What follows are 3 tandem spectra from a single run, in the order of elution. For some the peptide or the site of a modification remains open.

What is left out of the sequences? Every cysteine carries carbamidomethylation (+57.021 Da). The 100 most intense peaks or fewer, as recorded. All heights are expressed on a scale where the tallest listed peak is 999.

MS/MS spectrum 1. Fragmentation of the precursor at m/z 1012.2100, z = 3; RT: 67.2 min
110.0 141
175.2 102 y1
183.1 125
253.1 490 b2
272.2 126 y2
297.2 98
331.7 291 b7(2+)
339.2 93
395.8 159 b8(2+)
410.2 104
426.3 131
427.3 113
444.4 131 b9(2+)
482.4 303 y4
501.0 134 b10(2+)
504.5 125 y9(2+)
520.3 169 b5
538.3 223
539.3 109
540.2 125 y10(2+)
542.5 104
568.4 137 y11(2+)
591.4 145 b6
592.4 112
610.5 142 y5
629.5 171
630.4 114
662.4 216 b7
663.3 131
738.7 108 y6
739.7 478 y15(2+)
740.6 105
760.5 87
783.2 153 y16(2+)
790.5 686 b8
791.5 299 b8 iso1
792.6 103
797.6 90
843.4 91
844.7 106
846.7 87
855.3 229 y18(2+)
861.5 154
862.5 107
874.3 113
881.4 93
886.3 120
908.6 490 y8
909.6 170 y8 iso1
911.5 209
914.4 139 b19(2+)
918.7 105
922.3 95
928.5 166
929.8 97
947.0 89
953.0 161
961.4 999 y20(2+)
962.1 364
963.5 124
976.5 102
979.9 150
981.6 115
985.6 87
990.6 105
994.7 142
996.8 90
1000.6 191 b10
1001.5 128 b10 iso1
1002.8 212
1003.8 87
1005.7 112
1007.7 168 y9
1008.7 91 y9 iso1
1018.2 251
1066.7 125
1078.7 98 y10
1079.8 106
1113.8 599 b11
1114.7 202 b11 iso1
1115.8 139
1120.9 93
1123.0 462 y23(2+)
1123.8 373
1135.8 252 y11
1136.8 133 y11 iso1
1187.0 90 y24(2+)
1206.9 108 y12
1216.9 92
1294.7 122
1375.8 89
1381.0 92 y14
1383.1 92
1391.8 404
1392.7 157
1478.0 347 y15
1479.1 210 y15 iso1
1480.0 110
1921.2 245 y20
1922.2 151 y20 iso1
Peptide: HDPGLAAQPLLPDGSSPSSAGAVGLQKPLPR as its M+1 isotope
Confidence: secure
Share of listed intensity explained: 56%
Backbone bonds with an ion: 22 of 30
From protein: Uncharacterized protein (TGME49_313270, S8G2W7)
Protein positions: 1129-1159

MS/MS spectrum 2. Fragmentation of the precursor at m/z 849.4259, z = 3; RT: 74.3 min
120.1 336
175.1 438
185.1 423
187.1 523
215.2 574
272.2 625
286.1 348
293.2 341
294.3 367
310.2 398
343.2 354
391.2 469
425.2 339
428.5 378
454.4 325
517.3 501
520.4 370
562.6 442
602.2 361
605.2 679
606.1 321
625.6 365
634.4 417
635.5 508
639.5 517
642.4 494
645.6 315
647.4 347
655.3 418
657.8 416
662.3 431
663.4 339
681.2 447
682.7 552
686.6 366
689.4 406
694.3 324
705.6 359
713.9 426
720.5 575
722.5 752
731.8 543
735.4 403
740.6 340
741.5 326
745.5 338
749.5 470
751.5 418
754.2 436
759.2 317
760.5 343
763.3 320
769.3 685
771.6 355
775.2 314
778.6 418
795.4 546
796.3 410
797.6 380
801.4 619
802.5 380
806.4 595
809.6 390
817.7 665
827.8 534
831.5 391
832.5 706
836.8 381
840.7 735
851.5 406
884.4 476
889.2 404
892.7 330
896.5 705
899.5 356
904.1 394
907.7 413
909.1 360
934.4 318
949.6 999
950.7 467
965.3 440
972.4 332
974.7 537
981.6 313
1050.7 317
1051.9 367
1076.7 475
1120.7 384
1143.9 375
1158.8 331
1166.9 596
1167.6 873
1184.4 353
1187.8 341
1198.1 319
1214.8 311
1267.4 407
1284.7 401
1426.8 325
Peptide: no reliable match

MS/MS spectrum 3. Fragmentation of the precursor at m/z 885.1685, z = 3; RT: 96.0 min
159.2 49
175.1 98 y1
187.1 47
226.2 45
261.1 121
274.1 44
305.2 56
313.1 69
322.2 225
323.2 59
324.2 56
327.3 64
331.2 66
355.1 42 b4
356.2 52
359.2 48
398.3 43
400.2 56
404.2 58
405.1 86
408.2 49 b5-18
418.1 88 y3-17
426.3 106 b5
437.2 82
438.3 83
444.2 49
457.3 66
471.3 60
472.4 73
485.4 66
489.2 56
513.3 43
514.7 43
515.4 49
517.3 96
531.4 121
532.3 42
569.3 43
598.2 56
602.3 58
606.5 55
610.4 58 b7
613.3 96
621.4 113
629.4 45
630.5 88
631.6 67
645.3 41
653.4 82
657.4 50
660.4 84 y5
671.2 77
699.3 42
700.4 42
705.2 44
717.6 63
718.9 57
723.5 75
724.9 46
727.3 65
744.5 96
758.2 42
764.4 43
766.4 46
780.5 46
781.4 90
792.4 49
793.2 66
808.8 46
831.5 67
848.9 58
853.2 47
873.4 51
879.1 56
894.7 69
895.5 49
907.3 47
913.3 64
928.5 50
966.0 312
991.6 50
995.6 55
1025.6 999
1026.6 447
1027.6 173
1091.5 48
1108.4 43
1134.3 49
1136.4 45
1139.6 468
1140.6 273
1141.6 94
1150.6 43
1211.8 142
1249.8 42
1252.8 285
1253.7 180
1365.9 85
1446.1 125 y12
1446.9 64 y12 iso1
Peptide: GPLSAALLPTASGAPVLLEPHPQFLR as its M+1 isotope
Confidence: uncertain
Not ruled out: AVRGFVVLSHWLVSLHRLPYFR as its M+1 isotope, outside chance
More than one sequence is compatible with the scan.

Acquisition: Sample origin: Toxoplasma gondii. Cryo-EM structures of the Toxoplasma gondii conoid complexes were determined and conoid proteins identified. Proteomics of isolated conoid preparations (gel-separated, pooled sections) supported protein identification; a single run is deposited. Digestion: trypsin. What were the spectra measured on? Orbitrap Eclipse. Fragment m/z values are accurate only to about 0.5.